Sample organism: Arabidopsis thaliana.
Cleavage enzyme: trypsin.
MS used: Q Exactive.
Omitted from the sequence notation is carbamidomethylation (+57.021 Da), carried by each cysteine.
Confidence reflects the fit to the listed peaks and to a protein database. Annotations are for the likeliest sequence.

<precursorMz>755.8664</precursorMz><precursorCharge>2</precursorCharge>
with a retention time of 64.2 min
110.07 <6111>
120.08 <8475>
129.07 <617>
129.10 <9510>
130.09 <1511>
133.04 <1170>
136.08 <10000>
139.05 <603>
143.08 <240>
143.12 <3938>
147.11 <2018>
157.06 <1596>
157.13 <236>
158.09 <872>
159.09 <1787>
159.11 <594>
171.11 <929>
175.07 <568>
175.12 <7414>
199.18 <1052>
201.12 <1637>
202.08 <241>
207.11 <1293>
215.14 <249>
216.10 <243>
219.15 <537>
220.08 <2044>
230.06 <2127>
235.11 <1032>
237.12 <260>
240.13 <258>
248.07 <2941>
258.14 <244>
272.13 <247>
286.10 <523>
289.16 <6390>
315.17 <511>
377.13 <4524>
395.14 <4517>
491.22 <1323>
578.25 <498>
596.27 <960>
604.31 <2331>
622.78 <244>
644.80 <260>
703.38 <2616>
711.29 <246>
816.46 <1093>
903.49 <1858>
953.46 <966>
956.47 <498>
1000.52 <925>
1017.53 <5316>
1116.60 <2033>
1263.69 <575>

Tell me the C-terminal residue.
Arginine, symbol R.

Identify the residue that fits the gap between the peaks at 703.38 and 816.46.
The residue mass of leucine or isoleucine (L/I) is 113.08, which matches the gap of 113.08.

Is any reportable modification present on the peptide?
No, nothing to report.

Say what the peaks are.
120.08 F immonium, 133.04 a1, 158.09 y1-NH3, 175.12 y1, 201.12 internal-SL, 202.08 internal-NS, 207.11 internal-SF-CO, 220.08 a2, 230.06 b2-H2O, 235.11 internal-SF, 248.07 b2, 272.13 y2-NH3, 289.16 y2, 315.17 internal-NSL, 377.13 b3-H2O, 395.14 b3, 491.22 y4, 604.31 y5, 703.38 y6, 816.46 y7, 903.49 y8, 1000.52 y9-NH3, 1017.53 y9, 1116.60 y10

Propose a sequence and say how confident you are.
1) CSFVNSLVLSDNR - almost certain, 99%

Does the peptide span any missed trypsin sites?
It has none.

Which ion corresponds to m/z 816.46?
The peak at m/z 816.46 is y7: the last 7 residues (LVLSDNR), charge 1+.

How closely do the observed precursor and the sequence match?
The calculated m/z equals 755.8696; accordingly, the error equals -4.2 ppm.